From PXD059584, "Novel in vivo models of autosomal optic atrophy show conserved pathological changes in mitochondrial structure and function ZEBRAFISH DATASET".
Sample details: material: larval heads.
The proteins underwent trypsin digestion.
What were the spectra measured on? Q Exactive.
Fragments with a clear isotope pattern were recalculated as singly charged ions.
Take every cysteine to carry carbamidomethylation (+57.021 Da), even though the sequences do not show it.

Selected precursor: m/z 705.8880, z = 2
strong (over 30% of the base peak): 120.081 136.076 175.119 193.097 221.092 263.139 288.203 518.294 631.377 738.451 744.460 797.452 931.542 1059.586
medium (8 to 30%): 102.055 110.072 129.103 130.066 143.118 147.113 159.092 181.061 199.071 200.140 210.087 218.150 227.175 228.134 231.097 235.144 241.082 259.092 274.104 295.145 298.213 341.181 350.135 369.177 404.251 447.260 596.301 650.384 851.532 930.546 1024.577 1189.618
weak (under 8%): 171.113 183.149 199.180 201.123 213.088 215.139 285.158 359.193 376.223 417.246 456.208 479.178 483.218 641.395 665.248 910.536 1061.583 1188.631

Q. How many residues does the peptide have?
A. A total of 13 residues.

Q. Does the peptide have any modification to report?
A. Modifications to report: none.

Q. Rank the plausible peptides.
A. ESGINIFFVSVAK [99%]

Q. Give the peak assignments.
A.
y1	147.113
y2	218.150
y4	404.251
y6	650.384
y7	797.452
y8	910.536
y9	1024.577
b3	274.104
y1-H2O	129.103
y2-H2O	200.140
y2-NH3	201.123
y8-NH3++	447.260
b2-H2O	199.071
b4-H2O	369.177
b5-H2O	483.218
b6-H2O	596.301
a1	102.055
F immonium	120.081

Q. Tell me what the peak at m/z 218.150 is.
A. The ion y2 accounts for m/z 218.150: the last 2 residues (AK), charge 1+.

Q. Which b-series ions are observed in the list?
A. b3.

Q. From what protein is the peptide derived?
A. Cochlin isoform X1 (coch, A0AC58HMA5), residues 296 to 308.

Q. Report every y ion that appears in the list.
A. y1, y2, y4, y6, y7, y8 and y9.